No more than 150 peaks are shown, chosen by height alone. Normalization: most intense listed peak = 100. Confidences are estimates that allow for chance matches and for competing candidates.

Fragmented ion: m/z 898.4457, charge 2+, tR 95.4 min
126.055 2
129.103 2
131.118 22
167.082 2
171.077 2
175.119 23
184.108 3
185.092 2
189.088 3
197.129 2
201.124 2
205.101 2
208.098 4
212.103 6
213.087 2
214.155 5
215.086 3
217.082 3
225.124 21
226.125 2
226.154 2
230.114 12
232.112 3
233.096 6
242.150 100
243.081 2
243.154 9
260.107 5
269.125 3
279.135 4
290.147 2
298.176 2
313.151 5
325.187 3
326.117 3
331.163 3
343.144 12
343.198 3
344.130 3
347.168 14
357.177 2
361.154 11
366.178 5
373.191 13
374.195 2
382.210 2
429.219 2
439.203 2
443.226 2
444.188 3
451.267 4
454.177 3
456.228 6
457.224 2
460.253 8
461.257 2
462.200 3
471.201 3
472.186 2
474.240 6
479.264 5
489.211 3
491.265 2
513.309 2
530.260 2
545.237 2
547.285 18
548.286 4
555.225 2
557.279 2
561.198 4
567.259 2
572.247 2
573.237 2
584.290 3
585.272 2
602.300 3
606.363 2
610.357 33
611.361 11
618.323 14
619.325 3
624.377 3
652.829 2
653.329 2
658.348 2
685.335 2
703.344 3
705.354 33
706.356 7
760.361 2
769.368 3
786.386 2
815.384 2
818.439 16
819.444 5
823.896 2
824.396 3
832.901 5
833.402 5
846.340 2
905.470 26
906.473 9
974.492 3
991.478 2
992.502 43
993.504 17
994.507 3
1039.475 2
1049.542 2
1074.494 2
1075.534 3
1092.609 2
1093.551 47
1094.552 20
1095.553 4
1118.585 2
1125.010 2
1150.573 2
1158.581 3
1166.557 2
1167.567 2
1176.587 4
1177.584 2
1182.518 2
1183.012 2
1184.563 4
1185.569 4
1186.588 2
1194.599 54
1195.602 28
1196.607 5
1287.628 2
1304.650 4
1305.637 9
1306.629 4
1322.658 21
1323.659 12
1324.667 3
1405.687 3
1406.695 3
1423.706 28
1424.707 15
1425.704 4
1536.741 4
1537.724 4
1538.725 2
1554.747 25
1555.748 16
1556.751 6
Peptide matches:
1. IQMTQTTSSLSASLGDR: 99%
Mods: none
Elemental formula: C72H126N22O29S
Mass error: -0.7 ppm
Explained intensity: 79%
Bond coverage: 15 of 16
Observed mass: 1794.877 Da
Specificity: one end was not made by the enzyme
Order taken from the database: I1-Q2
Fragment matches: internal TS-H2O 171.08 | y1 175.12 | internal TS 189.09 | internal SL 201.12 | internal MT-CO 205.10 | internal TQ-H2O 212.10 | a2 214.16 | internal MT-H2O 215.09 | b2-NH3 225.12 | b2-NH3 isotope 226.13 | internal TQ 230.11 | internal QM-CO 232.11 | internal MT 233.10 | b2 242.15 | b2 isotope 243.15 | internal QM 260.11 | y2 290.15 | internal TQT-H2O 313.15 | internal TQT 331.16 | internal QMT-H2O 343.14 | y3 347.17 | internal QMT 361.15 | b3 373.19 | b3 isotope 374.20 | y4-NH3 443.23 | b4-H2O 456.23 | y4 460.25 | y4 isotope 461.26 | internal MTQT 462.20 | b4 474.24 | internal QMTQ 489.21 | y5-NH3 530.26 | y5 547.29 | y5 isotope 548.29 | b5-H2O 584.29 | b5-NH3 585.27 | b5 602.30 | y6 618.32 | y6 isotope 619.33 | y13-H2O++ 652.83 | y13-H2O++ isotope 653.33 | b6-H2O 685.34 | b6 703.34 | y7 705.35 | y7 isotope 706.36 | y15-NH3++ 769.37 | b7-H2O 786.39 | y8 818.44 | y8 isotope 819.44 | y16-H2O++ 832.90 | y16-H2O++ isotope 833.40 | y9 905.47 | y9 isotope 906.47 | y10-H2O 974.49 | y10 992.50 | y10 isotope 993.50 | y10 2nd isotope 994.51 | y11-H2O 1075.53 | y11 1093.55 | y11 isotope 1094.55 | y11 2nd isotope 1095.55 | y12-H2O 1176.59 | y12-H2O isotope 1177.58 | y12 1194.60 | y12 isotope 1195.60 | y12 2nd isotope 1196.61 | y13-H2O 1304.65 | y13-NH3 1305.64 | y13-NH3 isotope 1306.63 | y13 1322.66 | y13 isotope 1323.66 | y13 2nd isotope 1324.67 | y14-H2O 1405.69 | y14-H2O isotope 1406.70 | y14 1423.71 | y14 isotope 1424.71 | y14 2nd isotope 1425.70 | y15-H2O 1536.74 | y15-NH3 1537.72 | y15-NH3 isotope 1538.73 | y15 1554.75 | y15 isotope 1555.75 | y15 2nd isotope 1556.75

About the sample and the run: Protein digestion was performed with trypsin. The spectra come from Q Exactive HF, and fragmentation was by HCD.